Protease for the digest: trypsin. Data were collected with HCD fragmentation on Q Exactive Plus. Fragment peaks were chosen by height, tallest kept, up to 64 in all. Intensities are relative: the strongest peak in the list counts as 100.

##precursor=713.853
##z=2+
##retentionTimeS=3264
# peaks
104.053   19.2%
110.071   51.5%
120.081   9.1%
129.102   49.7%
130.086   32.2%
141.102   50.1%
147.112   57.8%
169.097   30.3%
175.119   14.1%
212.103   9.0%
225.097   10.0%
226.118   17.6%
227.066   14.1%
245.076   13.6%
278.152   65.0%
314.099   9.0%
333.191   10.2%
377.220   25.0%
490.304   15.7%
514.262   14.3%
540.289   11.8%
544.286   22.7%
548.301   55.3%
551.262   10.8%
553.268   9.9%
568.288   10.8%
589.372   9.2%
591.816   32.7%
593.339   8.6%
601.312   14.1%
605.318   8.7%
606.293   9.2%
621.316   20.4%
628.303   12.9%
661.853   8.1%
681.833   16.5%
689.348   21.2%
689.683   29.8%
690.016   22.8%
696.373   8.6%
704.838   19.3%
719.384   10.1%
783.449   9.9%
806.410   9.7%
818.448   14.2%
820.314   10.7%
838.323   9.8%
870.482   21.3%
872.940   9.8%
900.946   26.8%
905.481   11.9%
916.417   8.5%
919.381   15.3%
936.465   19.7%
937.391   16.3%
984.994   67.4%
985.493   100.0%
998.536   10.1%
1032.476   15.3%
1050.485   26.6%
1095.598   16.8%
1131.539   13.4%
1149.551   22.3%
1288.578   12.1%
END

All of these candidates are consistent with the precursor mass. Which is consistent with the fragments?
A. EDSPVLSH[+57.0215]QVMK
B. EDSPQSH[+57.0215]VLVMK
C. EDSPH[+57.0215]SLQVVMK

(B)
Matches among the b and y ions: 10 for A, 16 for B and 10 for C.

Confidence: 90%
Interpreted peaks: y1 +K at 147.112, y2 +M at 278.152, y3 +V at 377.220, y4 +L at 490.304, y5 +V at 589.372, y6 +H[+57.0215] at 783.449, y7 +S at 870.482, y8 +Q at 998.536, y9 +P at 1095.598, y9 2+ at 548.301, y10 2+ +S at 591.816, b2 +ED at 245.076, b7 at 838.323, b8 +V at 937.391, b9 +L at 1050.485, b10 +V at 1149.551, y1-H2O at 129.102, y1-NH3 at 130.086, b2-H2O at 227.066, b3-H2O at 314.099, b7-H2O at 820.314, b8-H2O at 919.381, b9-H2O at 1032.476, b10-H2O at 1131.539, precursor-H2O 2+ at 704.838, internal-PQ at 226.118, internal-PQSH[+57.0215]V at 606.293, internal-PQSH[+57.0215]VL at 719.384, imm M at 104.053, imm H at 110.071